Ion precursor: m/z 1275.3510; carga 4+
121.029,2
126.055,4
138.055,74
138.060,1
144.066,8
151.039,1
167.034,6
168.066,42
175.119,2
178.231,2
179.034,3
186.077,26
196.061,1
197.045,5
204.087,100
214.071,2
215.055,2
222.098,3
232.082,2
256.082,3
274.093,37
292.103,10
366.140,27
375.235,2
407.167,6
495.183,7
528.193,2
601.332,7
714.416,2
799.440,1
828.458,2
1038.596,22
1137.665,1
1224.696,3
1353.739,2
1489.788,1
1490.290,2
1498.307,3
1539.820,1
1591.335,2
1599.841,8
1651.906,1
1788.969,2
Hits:
* LNNLTFLYLDHNALESVPLNLPESLR, glycosylated (about 2102 Da of glycan, composition uncertain), taking the precursor as the M+1 isotope peak | 90%
Peaks accounted for: 204.087 is HexNAc, 138.055 is HexNAc fragment, 168.066 is HexNAc-2H2O, 366.140 is HexHexNAc, 186.077 is HexNAc-H2O, 1038.596 is y9, 144.066 is HexNAc fragment, 1599.841 is Y1²⁺, 601.332 is y5, 1224.696 is y11, 1498.307 is Y0²⁺, 714.416 is y6, 1353.739 is y12, 828.458 is y7, 528.193 is Hex2HexNAc, 375.235 is y3, 1788.969 is y16, 175.119 is y1, 1651.906 is y15, 1137.665 is y10, 799.440 is b7-NH3

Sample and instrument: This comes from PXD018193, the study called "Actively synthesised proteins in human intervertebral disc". In terms of species, the sample is from Homo sapiens. Experimental condition: material: annulus fibrosus; clinical group: adolescent idiopathic scoliosis (young, non-degenerated); treatment: ex vivo explant culture with heavy arginine and lysine in hypoxia (1% oxygen); time: 7 days; medium: arginine- and lysine-free alpha-MEM with 10% dialysed FBS, Arg6 and Lys4. Proteolysis was carried out with trypsin. Mass spectrometer: Orbitrap Fusion Lumos. Fragmentation method: HCD.